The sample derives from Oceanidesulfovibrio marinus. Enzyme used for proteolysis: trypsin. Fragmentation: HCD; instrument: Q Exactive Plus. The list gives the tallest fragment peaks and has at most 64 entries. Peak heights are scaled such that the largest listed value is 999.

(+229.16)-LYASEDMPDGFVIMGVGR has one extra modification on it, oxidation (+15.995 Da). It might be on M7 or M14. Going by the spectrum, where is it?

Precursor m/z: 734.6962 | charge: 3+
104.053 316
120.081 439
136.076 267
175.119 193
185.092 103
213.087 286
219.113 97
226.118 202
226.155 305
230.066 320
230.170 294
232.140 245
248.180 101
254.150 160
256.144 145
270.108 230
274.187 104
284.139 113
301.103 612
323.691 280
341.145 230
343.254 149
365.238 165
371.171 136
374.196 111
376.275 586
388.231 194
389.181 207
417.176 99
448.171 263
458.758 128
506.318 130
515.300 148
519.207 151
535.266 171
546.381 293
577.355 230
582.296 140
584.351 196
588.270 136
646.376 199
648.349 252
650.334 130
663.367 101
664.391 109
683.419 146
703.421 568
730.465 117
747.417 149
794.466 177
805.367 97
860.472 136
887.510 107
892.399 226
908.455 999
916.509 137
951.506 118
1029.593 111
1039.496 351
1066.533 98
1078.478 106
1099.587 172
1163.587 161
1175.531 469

Modification site M14, peptide (+229.16)-LYASEDMPDGFVIM(+15.99)GVGR. A modification at M14 accounts for y5 at 535.266, y6 at 648.349 and b7 at 1039.496, whereas one at M7 does not.

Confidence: 99%
Peak labels: 104.053 (imm M), 120.081 (imm F), 136.076 (imm Y), 175.119 (y1), 230.170 (intact tag), 232.140 (y2), 270.108 (internal-PDG), 343.254 (b1), 388.231 (y4), 417.176 (internal-PDGF), 506.318 (b2), 535.266 (y5), 577.355 (b3), 582.296 (y11²⁺), 584.351 (y6-CH4SO), 646.376 (b4-H2O), 648.349 (y6), 664.391 (b4), 683.419 (y7-CH4SO), 747.417 (y7), 887.510 (y9-CH4SO), 908.455 (b6), 951.506 (y9), 1039.496 (b7), 1066.533 (y10), 1099.587 (y11-CH4SO), 1163.587 (y11)